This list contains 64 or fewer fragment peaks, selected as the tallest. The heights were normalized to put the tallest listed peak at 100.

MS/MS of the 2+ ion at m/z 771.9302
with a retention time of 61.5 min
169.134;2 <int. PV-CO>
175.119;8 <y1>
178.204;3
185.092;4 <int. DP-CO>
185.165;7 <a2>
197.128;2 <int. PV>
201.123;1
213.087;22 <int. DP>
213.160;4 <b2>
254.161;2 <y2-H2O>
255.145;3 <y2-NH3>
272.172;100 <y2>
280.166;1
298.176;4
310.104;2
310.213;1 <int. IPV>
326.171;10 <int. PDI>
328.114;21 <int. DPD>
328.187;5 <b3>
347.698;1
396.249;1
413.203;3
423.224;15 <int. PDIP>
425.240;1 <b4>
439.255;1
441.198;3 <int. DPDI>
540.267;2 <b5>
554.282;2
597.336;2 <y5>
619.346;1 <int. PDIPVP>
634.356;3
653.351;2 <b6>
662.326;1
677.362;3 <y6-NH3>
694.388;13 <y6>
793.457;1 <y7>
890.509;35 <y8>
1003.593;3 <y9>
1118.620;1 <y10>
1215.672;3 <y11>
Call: LVDPDIPVPPIDPR (confidence 0.99)
Modified residues: none
Monoisotopic mass: 1541.8453 Da
Share of listed intensity explained: 92%
Backbone bonds with an ion: 10 of 13
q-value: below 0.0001
Protein: 7-alpha-hydroxycholest-4-en-3-one 12-alpha-hydroxylase (Cyp8b1, O88962)
Residues: 464-477
Neutral mass: 1541.846 Da
Order not fixed by the main ion series: L1-V2, P10-D12

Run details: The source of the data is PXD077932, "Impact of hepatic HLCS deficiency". Sample species: Mus musculus. Sample details: run type: fraction series; material: liver; genotype: Hlcs floxed; time: 24 h fasted; tmt mix: eGFP-injected control and iCre-injected Hlcs liver knockout; fraction: 23. The protease used was trypsin. Precursors were fragmented using HCD; instrument: Orbitrap Fusion Lumos.